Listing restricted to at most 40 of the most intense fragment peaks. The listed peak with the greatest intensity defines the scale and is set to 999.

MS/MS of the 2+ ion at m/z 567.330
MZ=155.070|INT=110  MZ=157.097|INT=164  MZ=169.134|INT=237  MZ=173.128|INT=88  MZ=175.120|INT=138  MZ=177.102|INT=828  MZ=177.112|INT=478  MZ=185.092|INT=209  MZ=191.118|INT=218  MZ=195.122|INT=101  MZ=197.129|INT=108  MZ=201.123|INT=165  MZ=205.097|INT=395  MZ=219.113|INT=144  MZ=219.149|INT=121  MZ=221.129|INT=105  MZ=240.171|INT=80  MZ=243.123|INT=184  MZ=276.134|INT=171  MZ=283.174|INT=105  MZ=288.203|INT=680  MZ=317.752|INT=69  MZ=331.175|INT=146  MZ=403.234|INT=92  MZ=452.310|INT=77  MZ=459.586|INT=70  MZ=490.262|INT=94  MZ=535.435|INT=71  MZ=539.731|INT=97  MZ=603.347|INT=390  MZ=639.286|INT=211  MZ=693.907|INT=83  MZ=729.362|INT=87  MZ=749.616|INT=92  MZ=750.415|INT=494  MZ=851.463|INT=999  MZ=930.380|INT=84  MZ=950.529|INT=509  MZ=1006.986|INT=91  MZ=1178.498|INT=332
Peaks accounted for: 175.120 (y1), 191.118 (a2), 219.113 (b2), 288.203 (y2), 403.234 (y3), 490.262 (y4), 603.347 (y5)
Possible sequences: {"AFRRLSDLR": "probable", "RFARSLDLR": "outside chance"}
More than one sequence is compatible with the scan.
Modifications: none
Chemical formula: C49H84N18O13
Calculated monoisotopic mass: 1132.6465 Da
Protein match: Zinc finger protein 788 (Zfp788, E9Q980)
Position in protein: 442-450
Neutral mass: 1132.645 Da
Residues whose order the peaks leave open: A1-F2

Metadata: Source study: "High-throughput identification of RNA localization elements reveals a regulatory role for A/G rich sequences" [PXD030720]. Origin (species): Mus musculus. The study identifies RNA sequence elements in mouse 3′ UTRs that direct transcripts to neurites, using a massively parallel reporter assay in neuronal cell lines. Proteins binding the identified localization elements were found by pull-down with desthiobiotinylated RNA probes from lysates of differentiated CAD or N2a cells, followed by LC-MS/MS. Recorded for this sample: material: RNA pull-down eluate from differentiated neuronal cell lysate; extract: desthiobiotinylated RNA affinity purification. Digestion was done with trypsin. MS/MS acquired on Q Exactive HF. Multiply charged fragments may be listed at their singly charged m/z, since the data were charge-deconvoluted.